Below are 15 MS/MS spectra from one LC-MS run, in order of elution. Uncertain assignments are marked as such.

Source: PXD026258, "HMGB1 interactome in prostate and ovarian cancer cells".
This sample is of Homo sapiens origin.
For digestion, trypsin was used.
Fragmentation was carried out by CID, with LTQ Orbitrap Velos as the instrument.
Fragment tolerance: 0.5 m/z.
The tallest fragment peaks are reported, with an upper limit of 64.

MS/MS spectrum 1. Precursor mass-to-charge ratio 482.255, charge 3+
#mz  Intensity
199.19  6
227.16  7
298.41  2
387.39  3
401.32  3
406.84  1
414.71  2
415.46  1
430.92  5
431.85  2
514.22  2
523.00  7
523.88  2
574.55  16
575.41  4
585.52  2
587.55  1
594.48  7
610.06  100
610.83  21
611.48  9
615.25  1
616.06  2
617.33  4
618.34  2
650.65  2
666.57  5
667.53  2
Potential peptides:
1. LLACIASRPGQCGR | 90%
Organism: Homo sapiens | Observed mass: 1443.743 Da
Fragment ions: 199.19 [a2], 227.16 [b2], 387.39 [y7^2+], 401.32 [b4], 414.71 [b8^2+], 430.92 [y8^2+], 523.00 [y10^2+], 574.55 [y11^2+], 610.06 [y12^2+], 617.33 [y6], 618.34 [y6 isotope], 666.57 [y13^2+]

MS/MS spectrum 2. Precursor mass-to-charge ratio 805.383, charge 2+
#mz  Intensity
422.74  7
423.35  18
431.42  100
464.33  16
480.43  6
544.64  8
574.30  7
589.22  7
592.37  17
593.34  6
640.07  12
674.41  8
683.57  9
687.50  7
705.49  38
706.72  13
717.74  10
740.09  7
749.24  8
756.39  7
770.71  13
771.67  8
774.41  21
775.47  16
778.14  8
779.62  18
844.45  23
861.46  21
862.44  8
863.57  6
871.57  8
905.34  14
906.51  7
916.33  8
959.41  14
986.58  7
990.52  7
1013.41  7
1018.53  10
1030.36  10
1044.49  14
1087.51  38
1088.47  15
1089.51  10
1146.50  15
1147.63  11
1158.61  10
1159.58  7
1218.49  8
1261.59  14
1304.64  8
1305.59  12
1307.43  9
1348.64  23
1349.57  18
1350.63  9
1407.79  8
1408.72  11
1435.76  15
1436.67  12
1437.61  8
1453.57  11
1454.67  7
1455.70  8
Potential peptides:
1. MLSCAGADRLQTGMR | 90%
Observed mass: 1608.751 Da
Fragment ions: 431.42 [y7^2+], 464.33 [y4], 592.37 [y5], 593.34 [y5 isotope], 640.07 [y12^2+], 683.57 [y13^2+], 687.50 [y6-18], 705.49 [y6], 740.09 [y14^2+], 749.24 [b8], 861.46 [y7], 862.44 [y7 isotope], 905.34 [b9], 906.51 [b9 isotope], 990.52 [a10], 1018.53 [b10], 1087.51 [y10-17], 1088.47 [y10-17 isotope], 1146.50 [b11], 1147.63 [b11 isotope], 1158.61 [y11-17], 1159.58 [y11-17 isotope], 1304.64 [b13], 1348.64 [y13-17], 1349.57 [y13-17 isotope], 1435.76 [b14], 1436.67 [b14 isotope]

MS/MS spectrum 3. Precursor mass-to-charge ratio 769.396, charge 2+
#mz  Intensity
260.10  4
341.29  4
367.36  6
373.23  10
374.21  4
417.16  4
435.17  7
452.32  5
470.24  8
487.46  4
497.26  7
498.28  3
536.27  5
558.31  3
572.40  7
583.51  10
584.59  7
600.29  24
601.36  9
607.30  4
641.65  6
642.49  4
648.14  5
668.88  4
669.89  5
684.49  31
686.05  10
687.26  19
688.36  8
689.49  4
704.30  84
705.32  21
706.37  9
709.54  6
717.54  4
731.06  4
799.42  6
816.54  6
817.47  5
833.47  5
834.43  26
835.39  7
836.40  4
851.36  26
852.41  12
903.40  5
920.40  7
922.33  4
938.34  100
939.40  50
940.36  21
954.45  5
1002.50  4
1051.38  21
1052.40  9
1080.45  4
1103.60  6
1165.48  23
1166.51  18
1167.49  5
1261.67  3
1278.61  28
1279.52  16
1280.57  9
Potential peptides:
1. MKLNISFPATGCQK | 90%
Organism: Homo sapiens | Observed mass: 1536.777 Da
Fragment ions: 260.10 [b2], 373.23 [b3], 435.17 [y4], 470.24 [b4-17], 536.27 [y5], 572.40 [a5], 583.51 [y11^2+], 600.29 [b5], 601.36 [b5 isotope], 607.30 [y6], 687.26 [b6 or y7-17], 704.30 [y7], 705.32 [y7 isotope], 834.43 [b7], 835.39 [b7 isotope], 851.36 [y8], 852.41 [y8 isotope], 920.40 [y9-18], 938.34 [y9], 939.40 [y9 isotope], 1002.50 [b9], 1051.38 [y10], 1052.40 [y10 isotope], 1103.60 [b10], 1165.48 [y11], 1166.51 [y11 isotope], 1278.61 [y12], 1279.52 [y12 isotope]

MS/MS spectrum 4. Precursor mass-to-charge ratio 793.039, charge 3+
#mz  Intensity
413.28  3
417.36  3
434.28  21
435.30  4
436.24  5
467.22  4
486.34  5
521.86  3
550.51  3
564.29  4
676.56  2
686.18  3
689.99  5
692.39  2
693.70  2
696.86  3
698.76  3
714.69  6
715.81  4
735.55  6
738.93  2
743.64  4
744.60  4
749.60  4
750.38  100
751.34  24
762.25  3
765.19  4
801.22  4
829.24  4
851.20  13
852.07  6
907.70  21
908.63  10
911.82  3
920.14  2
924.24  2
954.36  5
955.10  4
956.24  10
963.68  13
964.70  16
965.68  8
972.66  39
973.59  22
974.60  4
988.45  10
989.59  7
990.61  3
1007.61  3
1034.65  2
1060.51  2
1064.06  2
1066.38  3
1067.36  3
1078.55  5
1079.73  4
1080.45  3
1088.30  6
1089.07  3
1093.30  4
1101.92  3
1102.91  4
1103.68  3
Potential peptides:
1. EYRDLTTAGAVTQCYRDMGAR | 90%
Organism: Homo sapiens | Observed mass: 2376.095 Da
Fragment ions: 434.28 [y4], 435.30 [y4 isotope], 564.29 [b4], 851.20 [y16^2+], 907.70 [y17^2+], 956.24 [y18-18^2+], 963.68 [b17-18^2+], 964.70 [y18^2+], 972.66 [b17^2+], 1007.61 [b9], 1078.55 [b10], 1079.73 [b10 isotope]

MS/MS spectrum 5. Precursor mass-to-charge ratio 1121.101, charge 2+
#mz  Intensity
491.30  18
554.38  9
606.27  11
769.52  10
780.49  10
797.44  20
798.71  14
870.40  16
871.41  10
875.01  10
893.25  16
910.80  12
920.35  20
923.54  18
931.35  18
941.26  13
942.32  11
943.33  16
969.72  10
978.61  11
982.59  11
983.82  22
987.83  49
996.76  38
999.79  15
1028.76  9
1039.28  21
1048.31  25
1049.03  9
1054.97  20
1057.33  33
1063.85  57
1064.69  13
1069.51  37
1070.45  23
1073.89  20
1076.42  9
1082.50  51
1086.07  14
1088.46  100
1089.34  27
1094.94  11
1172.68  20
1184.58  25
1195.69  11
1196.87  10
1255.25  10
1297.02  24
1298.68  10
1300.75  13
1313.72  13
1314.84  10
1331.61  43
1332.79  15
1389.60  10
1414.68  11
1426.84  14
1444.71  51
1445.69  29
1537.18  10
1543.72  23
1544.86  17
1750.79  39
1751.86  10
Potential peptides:
1. DKLNNLVLFDKATYDKLCK | 90%
Organism: Homo sapiens | Observed mass: 2240.187 Da
Fragment ions: 491.30 [y4], 606.27 [y5], 797.44 [b7], 870.40 [y7], 871.41 [y7 isotope], 996.76 [b17^2+], 999.79 [y17^2+], 1063.85 [y18^2+], 1069.51 [y9], 1070.45 [y9 isotope], 1172.68 [b10], 1184.58 [y10], 1300.75 [b11], 1331.61 [y11], 1332.79 [y11 isotope], 1444.71 [y12], 1445.69 [y12 isotope], 1543.72 [y13], 1544.86 [y13 isotope], 1750.79 [b15], 1751.86 [b15 isotope]

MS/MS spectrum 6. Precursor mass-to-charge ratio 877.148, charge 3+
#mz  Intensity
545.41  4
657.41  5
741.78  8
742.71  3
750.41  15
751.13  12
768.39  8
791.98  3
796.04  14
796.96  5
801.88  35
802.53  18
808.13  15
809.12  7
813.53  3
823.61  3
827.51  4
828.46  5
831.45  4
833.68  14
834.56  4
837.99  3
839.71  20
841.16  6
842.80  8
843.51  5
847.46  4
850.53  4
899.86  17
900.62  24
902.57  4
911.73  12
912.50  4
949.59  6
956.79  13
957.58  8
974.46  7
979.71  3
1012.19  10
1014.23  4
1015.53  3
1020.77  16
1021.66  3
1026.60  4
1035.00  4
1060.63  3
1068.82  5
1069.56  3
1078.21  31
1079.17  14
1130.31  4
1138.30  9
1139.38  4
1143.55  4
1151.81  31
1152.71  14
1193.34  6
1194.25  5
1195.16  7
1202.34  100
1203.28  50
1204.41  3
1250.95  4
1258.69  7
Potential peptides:
1. ILTFDQLALDSPKGCGTVLLSGPRK | 90%
Organism: Homo sapiens | Observed mass: 2628.422 Da
Fragment ions: 657.41 [y6], 750.41 [b14^2+ or y15^2+], 768.39 [y22^3+], 801.88 [b15^2+ or y23^3+], 808.13 [y16^2+], 813.53 [b7-18], 831.45 [b7], 839.71 [y24^3+], 899.86 [y18^2+], 902.57 [b8], 956.79 [y19^2+], 1015.53 [b9], 1020.77 [y20^2+], 1078.21 [y21^2+], 1151.81 [y22^2+], 1202.34 [y23^2+], 1258.69 [y24^2+]

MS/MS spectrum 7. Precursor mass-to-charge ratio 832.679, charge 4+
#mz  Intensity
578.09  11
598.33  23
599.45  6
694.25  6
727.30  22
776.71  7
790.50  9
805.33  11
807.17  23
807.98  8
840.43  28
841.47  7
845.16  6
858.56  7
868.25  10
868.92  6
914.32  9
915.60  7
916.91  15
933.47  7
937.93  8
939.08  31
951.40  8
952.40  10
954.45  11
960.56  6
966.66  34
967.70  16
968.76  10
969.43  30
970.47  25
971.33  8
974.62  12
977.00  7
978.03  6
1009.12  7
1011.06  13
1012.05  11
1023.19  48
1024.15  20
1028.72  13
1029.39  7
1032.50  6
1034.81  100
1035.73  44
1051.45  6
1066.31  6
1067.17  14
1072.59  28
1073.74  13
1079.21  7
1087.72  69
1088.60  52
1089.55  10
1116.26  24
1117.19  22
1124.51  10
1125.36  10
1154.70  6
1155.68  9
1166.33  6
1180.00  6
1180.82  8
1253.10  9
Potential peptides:
1. LLACIASRPGQCGRADGYVLEGKELEFYLR | 90%
Organism: Homo sapiens | Observed mass: 3326.687 Da
Fragment ions: 598.33 [y4], 599.45 [y4 isotope], 727.30 [y5], 807.17 [b16^2+], 840.43 [y6], 841.47 [y6 isotope], 858.56 [y14^2+], 916.91 [b18^2+], 939.08 [y25^3+], 952.40 [y7-17], 966.66 [b19^2+], 969.43 [y7], 1011.06 [y27^3+], 1023.19 [b20^2+], 1034.81 [y28^3+], 1087.72 [b21^2+], 1116.26 [b22^2+], 1154.70 [y9], 1180.00 [b23^2+]

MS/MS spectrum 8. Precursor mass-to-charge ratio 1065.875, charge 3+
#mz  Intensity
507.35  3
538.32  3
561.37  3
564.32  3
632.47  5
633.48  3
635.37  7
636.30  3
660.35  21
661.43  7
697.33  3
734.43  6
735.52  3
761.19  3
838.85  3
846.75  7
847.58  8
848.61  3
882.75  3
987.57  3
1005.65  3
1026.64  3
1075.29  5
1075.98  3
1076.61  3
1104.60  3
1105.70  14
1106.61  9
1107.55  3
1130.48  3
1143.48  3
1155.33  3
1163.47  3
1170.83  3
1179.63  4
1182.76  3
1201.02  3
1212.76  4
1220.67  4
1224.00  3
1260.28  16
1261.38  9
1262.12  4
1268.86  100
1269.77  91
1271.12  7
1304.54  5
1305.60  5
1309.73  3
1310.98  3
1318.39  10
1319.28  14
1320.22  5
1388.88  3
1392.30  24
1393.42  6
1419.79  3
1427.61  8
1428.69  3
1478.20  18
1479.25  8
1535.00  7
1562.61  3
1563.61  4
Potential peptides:
1. KITAFVPNDGCLNFIEENDEVLVAGFGRK | 90%
Organism: Homo sapiens | Observed mass: 3194.603 Da
Fragment ions: 507.35 [y4], 561.37 [b5], 564.32 [y5], 635.37 [y6], 636.30 [y6 isotope], 660.35 [b6], 661.43 [b6 isotope], 734.43 [y7], 735.52 [y7 isotope], 847.58 [y8], 848.61 [y8 isotope], 1105.70 [y20^2+], 1268.86 [y23^2+], 1304.54 [y12], 1305.60 [y12 isotope], 1318.39 [y24^2+], 1427.61 [y26^2+], 1478.20 [y27^2+], 1562.61 [y14]

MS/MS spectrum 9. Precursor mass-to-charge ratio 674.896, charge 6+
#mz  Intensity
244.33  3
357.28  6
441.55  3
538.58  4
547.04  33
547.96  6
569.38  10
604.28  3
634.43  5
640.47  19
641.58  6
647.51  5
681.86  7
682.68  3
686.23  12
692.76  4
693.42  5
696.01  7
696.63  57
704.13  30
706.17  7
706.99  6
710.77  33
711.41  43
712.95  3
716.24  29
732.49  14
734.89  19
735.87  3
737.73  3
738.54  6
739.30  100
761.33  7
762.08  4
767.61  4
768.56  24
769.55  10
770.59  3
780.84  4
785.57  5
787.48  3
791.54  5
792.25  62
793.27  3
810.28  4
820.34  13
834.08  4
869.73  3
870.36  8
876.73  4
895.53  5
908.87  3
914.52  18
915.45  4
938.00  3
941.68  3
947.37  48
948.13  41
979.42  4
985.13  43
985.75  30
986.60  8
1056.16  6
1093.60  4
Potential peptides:
1. HLQLAIRNDEELNKLLGRVTIAQGGVLPNIQAVLLPK | 90%
Formula: C181H311N53O51 | Backbone bonds with an ion: 9 of 36 | Observed mass: 4043.332 Da
Fragment ions: 244.33 [y2], 357.28 [y3], 547.04 [y10^2+], 569.38 [y5], 640.47 [y6], 641.58 [y6 isotope], 696.63 [y20^3+], 768.56 [y7], 769.55 [y7 isotope], 870.36 [b23-18^3+], 914.52 [b25^3+], 947.37 [b26^3+], 985.13 [b27^3+]

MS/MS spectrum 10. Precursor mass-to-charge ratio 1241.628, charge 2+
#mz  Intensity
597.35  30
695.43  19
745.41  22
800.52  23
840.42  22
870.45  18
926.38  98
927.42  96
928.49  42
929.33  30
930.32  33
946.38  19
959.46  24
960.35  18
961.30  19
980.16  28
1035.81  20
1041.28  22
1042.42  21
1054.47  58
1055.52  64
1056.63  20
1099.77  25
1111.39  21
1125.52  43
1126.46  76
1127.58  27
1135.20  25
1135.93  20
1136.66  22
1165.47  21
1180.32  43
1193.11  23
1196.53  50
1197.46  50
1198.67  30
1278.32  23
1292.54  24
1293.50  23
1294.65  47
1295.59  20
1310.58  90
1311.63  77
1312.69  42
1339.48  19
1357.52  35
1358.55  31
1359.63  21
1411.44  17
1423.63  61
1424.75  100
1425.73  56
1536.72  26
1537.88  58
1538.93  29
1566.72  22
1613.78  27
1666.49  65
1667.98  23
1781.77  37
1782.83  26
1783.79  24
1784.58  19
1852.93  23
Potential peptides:
1. TIAECLADELINAAKGSSNSYAIK | 90%
Organism: Homo sapiens | Observed mass: 2481.241 Da
Fragment ions: 695.43 [y6], 926.38 [y9], 946.38 [b9], 1054.47 [y10], 1125.52 [y11], 1196.53 [y12], 1292.54 [y13-18], 1293.50 [y13-18 isotope], 1310.58 [y13], 1311.63 [y13 isotope], 1339.48 [b13-18], 1357.52 [b13], 1358.55 [b13 isotope], 1423.63 [y14], 1536.72 [y15], 1613.78 [b16]

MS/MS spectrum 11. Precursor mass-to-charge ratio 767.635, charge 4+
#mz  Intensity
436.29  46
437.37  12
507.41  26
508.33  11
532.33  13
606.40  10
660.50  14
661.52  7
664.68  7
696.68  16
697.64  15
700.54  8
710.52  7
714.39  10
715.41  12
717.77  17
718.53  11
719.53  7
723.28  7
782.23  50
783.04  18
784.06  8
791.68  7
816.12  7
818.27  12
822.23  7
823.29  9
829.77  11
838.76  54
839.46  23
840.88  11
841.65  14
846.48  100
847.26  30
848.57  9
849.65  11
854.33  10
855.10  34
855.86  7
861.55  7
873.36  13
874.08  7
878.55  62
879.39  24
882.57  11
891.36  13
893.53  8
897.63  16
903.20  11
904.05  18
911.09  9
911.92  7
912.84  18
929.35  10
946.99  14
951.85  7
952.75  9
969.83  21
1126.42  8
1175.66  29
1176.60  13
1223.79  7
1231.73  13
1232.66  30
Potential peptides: unassigned
Observed mass: 3066.511 Da

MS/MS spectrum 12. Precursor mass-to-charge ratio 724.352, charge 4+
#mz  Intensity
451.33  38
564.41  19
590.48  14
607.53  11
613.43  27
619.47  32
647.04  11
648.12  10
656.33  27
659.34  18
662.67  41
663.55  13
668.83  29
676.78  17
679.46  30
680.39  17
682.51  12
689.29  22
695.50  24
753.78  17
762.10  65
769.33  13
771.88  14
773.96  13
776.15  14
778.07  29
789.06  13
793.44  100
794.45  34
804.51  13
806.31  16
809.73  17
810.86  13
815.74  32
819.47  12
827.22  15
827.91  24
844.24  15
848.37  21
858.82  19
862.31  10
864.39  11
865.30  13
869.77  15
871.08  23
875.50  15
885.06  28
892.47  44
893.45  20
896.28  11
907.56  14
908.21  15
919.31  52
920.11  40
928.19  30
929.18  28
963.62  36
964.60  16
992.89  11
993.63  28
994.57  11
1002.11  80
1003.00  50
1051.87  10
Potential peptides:
1. QVHPDTGISSKAMGIMNSFVNDIFER selected as M+1 | 90%
Formula: C125H197N35O40S2 | Backbone bonds with an ion: 7 of 25 | Observed mass: 2893.379 Da (M+1 peak)
Fragment ions: 451.33 [y3], 564.41 [y4], 679.46 [y5], 680.39 [y5 isotope], 762.10 [b15^2+], 793.44 [y6], 794.45 [y6 isotope], 848.37 [b8], 875.50 [y7-17 or b17-18^2+], 892.47 [y7], 893.45 [y7 isotope]

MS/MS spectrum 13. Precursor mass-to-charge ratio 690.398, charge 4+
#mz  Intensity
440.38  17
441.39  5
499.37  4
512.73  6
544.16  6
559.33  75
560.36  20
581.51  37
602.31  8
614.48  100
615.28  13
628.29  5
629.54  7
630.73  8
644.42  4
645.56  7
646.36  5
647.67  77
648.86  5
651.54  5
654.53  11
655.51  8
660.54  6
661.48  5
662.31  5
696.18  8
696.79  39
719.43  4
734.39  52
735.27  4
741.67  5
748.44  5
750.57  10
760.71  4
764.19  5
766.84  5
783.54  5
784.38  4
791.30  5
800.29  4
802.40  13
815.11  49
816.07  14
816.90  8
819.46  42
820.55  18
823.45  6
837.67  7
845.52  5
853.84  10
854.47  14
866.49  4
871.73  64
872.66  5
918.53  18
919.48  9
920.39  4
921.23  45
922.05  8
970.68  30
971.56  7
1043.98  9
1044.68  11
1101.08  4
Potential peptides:
1. KAQLVVIAHDVDPIELVVFLPALCR | 90%
Organism: Homo sapiens | Observed mass: 2757.563 Da
Fragment ions: 559.33 [y5], 560.36 [y5 isotope], 581.51 [b16^3+], 614.48 [b17^3+], 645.56 [b12^2+], 647.67 [b18^3+], 654.53 [y6-18], 696.79 [b19^3+], 734.39 [b20^3+ or b7-18], 750.57 [b14^2+], 802.40 [y7-17], 815.11 [b15^2+], 819.46 [y7], 820.55 [y7 isotope], 823.45 [b8], 853.84 [y23^3+], 871.73 [b16^2+], 918.53 [y8], 919.48 [y8 isotope], 921.23 [b17^2+], 970.68 [b18^2+], 1043.98 [b19^2+]

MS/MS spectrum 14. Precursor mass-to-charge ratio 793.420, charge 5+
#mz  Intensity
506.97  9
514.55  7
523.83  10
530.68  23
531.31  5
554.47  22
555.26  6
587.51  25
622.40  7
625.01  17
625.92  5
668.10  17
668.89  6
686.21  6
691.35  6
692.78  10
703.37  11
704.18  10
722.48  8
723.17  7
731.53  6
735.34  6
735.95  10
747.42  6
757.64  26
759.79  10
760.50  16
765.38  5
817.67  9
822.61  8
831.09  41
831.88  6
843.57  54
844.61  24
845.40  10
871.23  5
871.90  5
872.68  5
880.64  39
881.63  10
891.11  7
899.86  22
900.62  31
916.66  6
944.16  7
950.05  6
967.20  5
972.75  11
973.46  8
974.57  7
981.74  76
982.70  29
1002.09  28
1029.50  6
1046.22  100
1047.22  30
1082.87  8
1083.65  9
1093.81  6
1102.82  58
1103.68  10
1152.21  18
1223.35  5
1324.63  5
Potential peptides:
1. GNYAERVGAGAPVYLAAVLEYLTAEILELAGNAARDNK | 90%
Formula: C176H280N48O56 | Backbone bonds with an ion: 11 of 37 | Observed mass: 3962.064 Da
Fragment ions: 523.83 [b11^2+], 691.35 [b6], 703.37 [b14^2+], 757.64 [y14^2+], 759.79 [b15^2+], 831.09 [b17^2+], 843.57 [y16^2+], 880.64 [b18^2+], 973.46 [y27^3+], 981.74 [y18^2+], 1046.22 [y19^2+], 1082.87 [b21^2+], 1102.82 [y20^2+], 1152.21 [y21^2+], 1223.35 [y23^2+]

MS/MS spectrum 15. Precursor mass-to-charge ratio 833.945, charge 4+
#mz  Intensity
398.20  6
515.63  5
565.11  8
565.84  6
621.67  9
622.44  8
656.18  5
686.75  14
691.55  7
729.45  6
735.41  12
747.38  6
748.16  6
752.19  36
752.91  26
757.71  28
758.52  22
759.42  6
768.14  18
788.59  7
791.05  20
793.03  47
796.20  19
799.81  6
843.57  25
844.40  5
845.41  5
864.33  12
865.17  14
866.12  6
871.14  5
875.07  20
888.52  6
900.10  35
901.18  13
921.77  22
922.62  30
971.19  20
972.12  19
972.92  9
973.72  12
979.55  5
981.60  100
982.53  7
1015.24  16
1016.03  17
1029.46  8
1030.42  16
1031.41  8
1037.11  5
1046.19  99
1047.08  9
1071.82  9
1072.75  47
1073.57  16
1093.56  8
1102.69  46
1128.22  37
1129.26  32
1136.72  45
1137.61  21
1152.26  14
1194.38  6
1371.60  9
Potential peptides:
1. IGVGAPVYMAAVLEYLTAEILELAGNAARDNK | 90%
Formula: C149H242N38O46S | Backbone bonds with an ion: 12 of 31 | Organism: Homo sapiens | Observed mass: 3331.751 Da
Fragment ions: 398.20 [b5], 735.41 [y20^3+], 757.71 [y14^2+ or b8], 768.14 [b15^2+], 788.59 [y7], 793.03 [y15^2+], 843.57 [y16^2+], 845.41 [y8], 875.07 [b17^2+], 888.52 [b9], 900.10 [y17^2+], 981.60 [y18^2+], 1029.46 [y10], 1030.42 [b11], 1031.41 [b11 isotope], 1037.11 [y19-18^2+], 1046.19 [y19^2+], 1093.56 [y20-18^2+], 1102.69 [y20^2+], 1152.26 [y21^2+], 1371.60 [b14]